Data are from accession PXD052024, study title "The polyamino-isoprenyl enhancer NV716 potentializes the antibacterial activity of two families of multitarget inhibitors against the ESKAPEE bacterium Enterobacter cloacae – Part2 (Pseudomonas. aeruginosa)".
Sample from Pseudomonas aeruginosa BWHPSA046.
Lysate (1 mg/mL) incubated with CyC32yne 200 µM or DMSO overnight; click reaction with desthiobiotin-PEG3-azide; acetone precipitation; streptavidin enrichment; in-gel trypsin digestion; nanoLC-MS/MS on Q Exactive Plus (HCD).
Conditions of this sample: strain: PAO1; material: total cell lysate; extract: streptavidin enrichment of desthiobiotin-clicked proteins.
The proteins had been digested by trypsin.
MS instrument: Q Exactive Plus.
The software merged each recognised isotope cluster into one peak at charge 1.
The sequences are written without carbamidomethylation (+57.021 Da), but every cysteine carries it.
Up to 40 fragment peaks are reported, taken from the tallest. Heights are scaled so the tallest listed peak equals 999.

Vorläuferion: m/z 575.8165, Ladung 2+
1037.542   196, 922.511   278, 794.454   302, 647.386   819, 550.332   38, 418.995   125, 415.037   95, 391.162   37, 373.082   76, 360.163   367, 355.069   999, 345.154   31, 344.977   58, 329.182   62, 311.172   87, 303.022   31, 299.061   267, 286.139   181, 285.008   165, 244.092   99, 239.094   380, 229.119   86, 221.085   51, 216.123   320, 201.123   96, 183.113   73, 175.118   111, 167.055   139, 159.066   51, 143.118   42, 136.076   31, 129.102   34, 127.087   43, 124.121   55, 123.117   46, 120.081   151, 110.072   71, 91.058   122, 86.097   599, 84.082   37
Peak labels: 647.39: y5, 86.10: Imm-L/I, 794.45: y6, 922.51: y8, 1037.54: y9, 286.14: b3, 120.08: Imm-F, 175.12: y1, 244.09: internal DGA, 201.12: a2, 229.12: b2, 550.33: y4, 391.16: internal DGAF, 136.08: Imm-Y
Rank 1: LDGAFPVLYR
How sure: 0.99
PTMs: none | Molecular formula: C55H83N13O14 | Error: +0.2 ppm | Explained intensity: 44% | Backbone bonds with an ion: 7 of 9 | Organism: Pseudomonas aeruginosa | Precursor neutral mass: 1149.618 Da